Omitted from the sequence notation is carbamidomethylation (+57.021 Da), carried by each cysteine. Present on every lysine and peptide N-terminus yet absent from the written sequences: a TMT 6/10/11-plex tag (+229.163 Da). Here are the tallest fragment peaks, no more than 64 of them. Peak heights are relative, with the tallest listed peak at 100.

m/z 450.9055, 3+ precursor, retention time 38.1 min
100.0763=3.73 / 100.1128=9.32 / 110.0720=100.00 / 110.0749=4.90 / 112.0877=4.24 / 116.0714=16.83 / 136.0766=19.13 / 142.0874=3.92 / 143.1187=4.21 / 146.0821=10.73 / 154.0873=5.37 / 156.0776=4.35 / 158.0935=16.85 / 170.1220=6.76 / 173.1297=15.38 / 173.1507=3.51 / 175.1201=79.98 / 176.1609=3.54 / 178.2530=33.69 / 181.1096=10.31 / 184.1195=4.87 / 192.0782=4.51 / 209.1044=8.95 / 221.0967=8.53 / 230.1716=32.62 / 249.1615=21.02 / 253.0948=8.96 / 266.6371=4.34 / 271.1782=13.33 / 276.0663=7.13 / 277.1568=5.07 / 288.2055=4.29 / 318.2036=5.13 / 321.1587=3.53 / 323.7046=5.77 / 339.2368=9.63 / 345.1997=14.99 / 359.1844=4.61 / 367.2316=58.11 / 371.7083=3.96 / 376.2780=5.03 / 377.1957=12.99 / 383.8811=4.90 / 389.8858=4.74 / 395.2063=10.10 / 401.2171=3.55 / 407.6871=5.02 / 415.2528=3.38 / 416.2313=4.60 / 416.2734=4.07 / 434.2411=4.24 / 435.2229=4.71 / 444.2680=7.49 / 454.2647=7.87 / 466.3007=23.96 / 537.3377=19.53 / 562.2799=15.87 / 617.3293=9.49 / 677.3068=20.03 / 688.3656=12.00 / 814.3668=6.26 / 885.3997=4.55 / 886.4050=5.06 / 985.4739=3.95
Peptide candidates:
* HVAHDCNLR | 99%
Molecular formula: C53[13C]4H92N19[15N]O16S | Cleavages seen: 7 of 8 | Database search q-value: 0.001 | Source protein: Radical SAM domain protein (Dhaf_4919, B8G0H7) | Residues: 116-124 | Observed mass: 1349.695 Da | Stretches of unproven order: C6-N7
Annotated peaks:
100.0763=3.73 "?" / 100.1128=9.32 "?" / 110.0720=100.00 "immonium H" / 110.0749=4.90 "?" / 112.0877=4.24 "immonium R-NH3" / 116.0714=16.83 "?" / 136.0766=19.13 "?" / 142.0874=3.92 "?" / 143.1187=4.21 "?" / 146.0821=10.73 "?" / 154.0873=5.37 "?" / 156.0776=4.35 "?" / 158.0935=16.85 "y1-NH3" / 170.1220=6.76 "?" / 173.1297=15.38 "?" / 173.1507=3.51 "?" / 175.1201=79.98 "y1" / 176.1609=3.54 "?" / 178.2530=33.69 "?" / 181.1096=10.31 "int(AH-CO)" / 184.1195=4.87 "b1++" / 192.0782=4.51 "?" / 209.1044=8.95 "int(AH)" / 221.0967=8.53 "?" / 230.1716=32.62 "tag ion" / 249.1615=21.02 "?" / 253.0948=8.96 "int(HD)" / 266.6371=4.34 "?" / 271.1782=13.33 "y2-NH3" / 276.0663=7.13 "int(DC)" / 277.1568=5.07 "?" / 288.2055=4.29 "y2" / 318.2036=5.13 "?" / 321.1587=3.53 "?" / 323.7046=5.77 "?" / 339.2368=9.63 "a1" / 345.1997=14.99 "?" / 359.1844=4.61 "?" / 367.2316=58.11 "b1" / 371.7083=3.96 "?" / 376.2780=5.03 "?" / 377.1957=12.99 "?" / 383.8811=4.90 "?" / 389.8858=4.74 "?" / 395.2063=10.10 "?" / 401.2171=3.55 "?" / 407.6871=5.02 "y6++" / 415.2528=3.38 "?" / 416.2313=4.60 "?" / 416.2734=4.07 "?" / 434.2411=4.24 "?" / 435.2229=4.71 "?" / 444.2680=7.49 "?" / 454.2647=7.87 "?" / 466.3007=23.96 "b2" / 537.3377=19.53 "b3" / 562.2799=15.87 "y4" / 617.3293=9.49 "?" / 677.3068=20.03 "y5" / 688.3656=12.00 "?" / 814.3668=6.26 "y6" / 885.3997=4.55 "y7" / 886.4050=5.06 "y7 M+1" / 985.4739=3.95 "?"

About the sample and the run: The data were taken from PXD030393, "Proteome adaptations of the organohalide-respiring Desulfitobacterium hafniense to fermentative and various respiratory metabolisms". Species sampled: Desulfitobacterium hafniense DCB-2. Conditions of this sample: strain: DCB-2; material: cells; extract: OFF-Gel peptide fraction; fraction: 10. Proteolysis: trypsin. Recorded with HCD fragmentation (instrument: Orbitrap Fusion Lumos).